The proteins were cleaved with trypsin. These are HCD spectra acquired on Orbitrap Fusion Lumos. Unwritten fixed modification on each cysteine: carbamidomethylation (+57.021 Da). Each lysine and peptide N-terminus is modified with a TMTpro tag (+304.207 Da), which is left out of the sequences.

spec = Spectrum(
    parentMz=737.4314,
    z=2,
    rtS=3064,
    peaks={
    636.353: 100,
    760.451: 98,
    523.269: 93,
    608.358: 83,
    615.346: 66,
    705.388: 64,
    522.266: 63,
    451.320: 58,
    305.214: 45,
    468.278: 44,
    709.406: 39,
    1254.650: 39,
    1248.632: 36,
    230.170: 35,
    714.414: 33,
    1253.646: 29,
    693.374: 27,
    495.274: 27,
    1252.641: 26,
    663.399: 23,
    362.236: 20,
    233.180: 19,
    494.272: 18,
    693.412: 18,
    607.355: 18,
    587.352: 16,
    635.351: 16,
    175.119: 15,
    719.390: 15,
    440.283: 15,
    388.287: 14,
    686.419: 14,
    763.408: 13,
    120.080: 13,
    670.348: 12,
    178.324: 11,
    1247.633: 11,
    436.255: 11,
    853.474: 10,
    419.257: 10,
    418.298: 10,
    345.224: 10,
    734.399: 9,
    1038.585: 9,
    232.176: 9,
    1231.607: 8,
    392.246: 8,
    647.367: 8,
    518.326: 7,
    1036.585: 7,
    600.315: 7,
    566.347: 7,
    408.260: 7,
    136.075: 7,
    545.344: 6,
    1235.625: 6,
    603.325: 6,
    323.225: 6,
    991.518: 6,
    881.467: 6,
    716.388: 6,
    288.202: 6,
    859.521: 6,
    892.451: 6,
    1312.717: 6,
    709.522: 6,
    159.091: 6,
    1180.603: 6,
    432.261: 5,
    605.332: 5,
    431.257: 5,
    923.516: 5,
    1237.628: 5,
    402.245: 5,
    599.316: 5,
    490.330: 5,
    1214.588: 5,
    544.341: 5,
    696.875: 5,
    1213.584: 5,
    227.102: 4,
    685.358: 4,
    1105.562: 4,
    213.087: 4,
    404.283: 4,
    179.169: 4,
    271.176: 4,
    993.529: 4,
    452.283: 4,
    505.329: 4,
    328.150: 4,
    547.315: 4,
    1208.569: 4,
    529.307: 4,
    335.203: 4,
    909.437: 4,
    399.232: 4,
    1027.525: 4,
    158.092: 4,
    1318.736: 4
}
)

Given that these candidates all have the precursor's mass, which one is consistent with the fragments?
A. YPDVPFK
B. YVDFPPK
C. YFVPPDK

C.

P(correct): 98%
What each peak is: imm. F = 120.080 | imm. Y = 136.075 | cleaved tag = 305.214 | a1 = 440.283 | y1 = 451.320 | b1 = 468.278 | y2 = 566.347 | a2 = 587.352 | b2 = 615.346 | y3 = 663.399 | a3 = 686.419 | b3 = 714.414 | y4 = 760.451 | y5 = 859.521